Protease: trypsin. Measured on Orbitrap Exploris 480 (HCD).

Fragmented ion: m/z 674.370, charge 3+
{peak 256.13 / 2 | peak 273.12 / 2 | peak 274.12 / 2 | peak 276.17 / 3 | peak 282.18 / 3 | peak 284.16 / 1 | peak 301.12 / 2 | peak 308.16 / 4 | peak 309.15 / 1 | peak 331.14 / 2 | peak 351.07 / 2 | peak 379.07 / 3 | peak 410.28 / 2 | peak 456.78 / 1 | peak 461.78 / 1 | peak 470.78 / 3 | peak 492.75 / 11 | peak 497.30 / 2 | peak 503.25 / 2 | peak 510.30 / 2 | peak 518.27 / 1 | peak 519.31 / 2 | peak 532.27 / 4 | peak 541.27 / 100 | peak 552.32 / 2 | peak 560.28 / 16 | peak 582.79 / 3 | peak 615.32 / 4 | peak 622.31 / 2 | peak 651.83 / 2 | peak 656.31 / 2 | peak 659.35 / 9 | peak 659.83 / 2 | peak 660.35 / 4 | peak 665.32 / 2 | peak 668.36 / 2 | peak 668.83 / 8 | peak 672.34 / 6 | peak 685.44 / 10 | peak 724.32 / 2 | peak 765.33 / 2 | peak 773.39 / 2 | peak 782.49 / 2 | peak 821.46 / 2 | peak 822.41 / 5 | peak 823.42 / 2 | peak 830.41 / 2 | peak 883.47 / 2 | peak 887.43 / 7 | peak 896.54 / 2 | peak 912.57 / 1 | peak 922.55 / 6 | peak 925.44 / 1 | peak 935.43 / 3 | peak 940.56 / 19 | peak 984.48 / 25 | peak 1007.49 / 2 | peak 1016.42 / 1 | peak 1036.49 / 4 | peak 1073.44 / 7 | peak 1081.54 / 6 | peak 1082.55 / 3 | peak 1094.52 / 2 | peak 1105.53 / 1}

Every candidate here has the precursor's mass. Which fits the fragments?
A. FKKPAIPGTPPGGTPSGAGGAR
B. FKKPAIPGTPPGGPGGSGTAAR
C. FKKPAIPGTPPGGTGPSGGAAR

Candidate C, FKKPAIPGTPPGGTGPSGGAAR.

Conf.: 99%
Annotated peaks:
mz,ion
256.13,internal PGT
273.12,internal GGTG
276.17,b2
282.18,internal PAI
308.16,y7++
309.15,internal PPGG
410.28,internal KPAI
461.78,b9-H2O++
470.78,b9++
492.75,y12++
510.30,b10-H2O++
518.27,y6
519.31,b10++
532.27,y13-H2O++
541.27,y13++
582.79,y14-H2O++
615.32,y7
659.83,y16-H2O++
668.36,precursor-H2O+++
668.83,y16++
672.34,y8
685.44,b6
773.39,y9
782.49,b7
830.41,y10
887.43,y11
912.57,a9
922.55,b9-H2O
940.56,b9
984.48,y12
1081.54,y13